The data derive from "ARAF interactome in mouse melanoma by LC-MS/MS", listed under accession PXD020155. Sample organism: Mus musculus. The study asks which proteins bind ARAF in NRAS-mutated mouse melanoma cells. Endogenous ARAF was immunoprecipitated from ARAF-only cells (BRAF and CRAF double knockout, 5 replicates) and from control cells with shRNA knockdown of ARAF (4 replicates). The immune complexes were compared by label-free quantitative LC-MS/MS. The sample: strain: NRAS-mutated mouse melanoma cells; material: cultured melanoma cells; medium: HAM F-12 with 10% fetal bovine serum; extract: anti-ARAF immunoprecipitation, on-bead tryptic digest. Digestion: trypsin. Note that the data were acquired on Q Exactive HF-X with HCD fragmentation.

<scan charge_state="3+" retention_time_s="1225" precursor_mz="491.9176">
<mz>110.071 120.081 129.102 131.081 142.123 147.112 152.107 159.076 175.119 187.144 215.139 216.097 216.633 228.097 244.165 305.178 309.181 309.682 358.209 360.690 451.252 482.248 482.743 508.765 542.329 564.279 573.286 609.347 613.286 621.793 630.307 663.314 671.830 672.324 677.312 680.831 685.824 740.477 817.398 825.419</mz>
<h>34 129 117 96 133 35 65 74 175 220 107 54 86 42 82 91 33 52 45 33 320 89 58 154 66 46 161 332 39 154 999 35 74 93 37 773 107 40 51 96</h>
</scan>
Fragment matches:
* 175.119 = y1
* 451.252 = y7++
* 508.765 = y8++
* 573.286 = y9++
* 630.307 = y10++
* 680.831 = y11++
* 215.139 = b2
* 564.279 = y9-H2O++
* 621.793 = y10-NH3++
* 671.830 = y11-H2O++
* 672.324 = y11-NH3++
* 187.144 = a2
* 216.097 = internal-TN
Putative peptide: LTNEDSQNRQLR, 0.99
PTMs: none | Elemental formula: C58H100N22O23 | Calculated monoisotopic mass: 1472.7332 Da | Precursor error: -1.5 ppm | Cleavages seen: 6 of 11 | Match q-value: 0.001 | Protein: Filamin A-interacting protein 1-like (Filip1l, Q6P6L0) | Protein positions: 311-322 | Protein's organism: Mus musculus | Precursor neutral mass: 1472.731 Da | Order not shown by the fragments: S6-L11